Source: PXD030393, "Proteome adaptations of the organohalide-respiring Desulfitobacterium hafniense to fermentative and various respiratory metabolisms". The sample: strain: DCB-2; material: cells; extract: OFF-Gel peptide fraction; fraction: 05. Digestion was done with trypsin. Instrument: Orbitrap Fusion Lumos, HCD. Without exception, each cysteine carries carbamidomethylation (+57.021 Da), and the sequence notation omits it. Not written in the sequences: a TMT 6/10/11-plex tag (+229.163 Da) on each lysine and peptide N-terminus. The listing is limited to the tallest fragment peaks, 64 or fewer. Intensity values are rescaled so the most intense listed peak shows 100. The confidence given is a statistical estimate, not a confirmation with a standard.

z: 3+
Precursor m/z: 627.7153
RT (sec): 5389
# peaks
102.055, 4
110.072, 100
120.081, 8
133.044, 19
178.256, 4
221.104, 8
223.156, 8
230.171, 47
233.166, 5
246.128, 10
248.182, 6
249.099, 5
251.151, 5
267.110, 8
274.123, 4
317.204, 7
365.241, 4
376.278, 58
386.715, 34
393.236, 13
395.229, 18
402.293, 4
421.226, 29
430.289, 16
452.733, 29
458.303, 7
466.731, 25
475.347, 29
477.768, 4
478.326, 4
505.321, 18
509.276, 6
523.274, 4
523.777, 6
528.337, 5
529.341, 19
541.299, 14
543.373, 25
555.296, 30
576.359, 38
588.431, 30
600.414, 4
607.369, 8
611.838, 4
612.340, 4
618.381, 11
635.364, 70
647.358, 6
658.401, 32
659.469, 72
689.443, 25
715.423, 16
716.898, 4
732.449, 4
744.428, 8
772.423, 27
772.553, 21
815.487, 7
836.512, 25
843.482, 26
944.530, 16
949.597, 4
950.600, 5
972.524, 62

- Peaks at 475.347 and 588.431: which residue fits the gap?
  The observed gap, 113.084, agrees with the residue mass of leucine or isoleucine (L/I), 113.084.

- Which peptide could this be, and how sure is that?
    SLLDGQEHIALVK 99%

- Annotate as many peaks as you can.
  imm E (102.055), imm H (110.072), int(HI-CO) (223.156), tag ion (230.171), int(EH-H2O) (249.099), int(HI) (251.151), int(EH) (267.110), b1 (317.204), y1 (376.278), a2 (402.293), b2 (430.289), y2 (475.347), b3 (543.373), b8++ (555.296), y3 (588.431), b9++ (611.838), b9++ M+1 (612.340), b10++ (647.358), b4 (658.401), y4 (659.469), b5 (715.423), b12-H2O++ (744.428), y5 (772.553), a6 (815.487), b6 (843.482), a7 (944.530), b7 (972.524)

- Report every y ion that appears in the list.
  y1, y2, y3, y4 and y5.

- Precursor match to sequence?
  The calculated m/z equals 627.7118; accordingly, the error equals +5.5 ppm.

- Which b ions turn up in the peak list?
  b1, b2, b3, b4, b5, b6, b7, b8, b9 and b10.

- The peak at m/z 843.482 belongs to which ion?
  The m/z 843.482 peak is b6, meaning the first 6 residues (SLLDGQ), charge 1+.